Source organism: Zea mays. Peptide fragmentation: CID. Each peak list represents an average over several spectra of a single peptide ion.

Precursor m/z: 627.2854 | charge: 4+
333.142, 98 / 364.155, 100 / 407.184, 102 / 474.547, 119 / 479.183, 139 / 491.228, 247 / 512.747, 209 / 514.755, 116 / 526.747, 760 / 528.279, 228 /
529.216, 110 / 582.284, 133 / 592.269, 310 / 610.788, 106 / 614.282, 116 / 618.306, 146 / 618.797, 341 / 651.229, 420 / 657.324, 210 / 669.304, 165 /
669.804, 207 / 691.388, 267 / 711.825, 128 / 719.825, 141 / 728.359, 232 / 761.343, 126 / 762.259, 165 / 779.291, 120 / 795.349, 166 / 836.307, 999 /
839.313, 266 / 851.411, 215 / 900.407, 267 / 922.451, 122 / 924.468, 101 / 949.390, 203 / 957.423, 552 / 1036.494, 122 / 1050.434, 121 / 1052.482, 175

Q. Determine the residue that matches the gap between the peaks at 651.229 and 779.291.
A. The gap equals 128.062 and corresponds to glutamine (Q), which has a residue mass of 128.059.

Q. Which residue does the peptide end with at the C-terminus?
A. Lysine, written K.

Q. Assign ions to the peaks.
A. 364.155 -> y3 +GC(+57.02)K, 479.183 -> y4 +D, 651.229 -> y6 +GD, 779.291 -> y7 +Q, 836.307 -> y8 +G, 949.390 -> y9 +L, 1050.434 -> y10 +T, 582.284 -> b5, 407.184 -> b8^2+ +GSS, 491.228 -> b10^2+ +PA, 1052.482 -> b11 +A, 526.747 -> b11^2+, 592.269 -> b12^2+ +M, 762.259 -> y7-NH3, 795.349 -> b8-H2O, 669.304 -> b14-H2O^2+, 719.825 -> b15-H2O^2+, 669.804 -> b14-H2O^2+ 13C

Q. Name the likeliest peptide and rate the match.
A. GHHHLGSSPAAMATTTLGQGDDGC(+57.02)K (very strong, 99%)

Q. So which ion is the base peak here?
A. m/z 836.307 represents y8, namely the last 8 residues (GQGDDGCK), charge 1+.

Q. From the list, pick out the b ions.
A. b5, b8, b10, b11 and b12.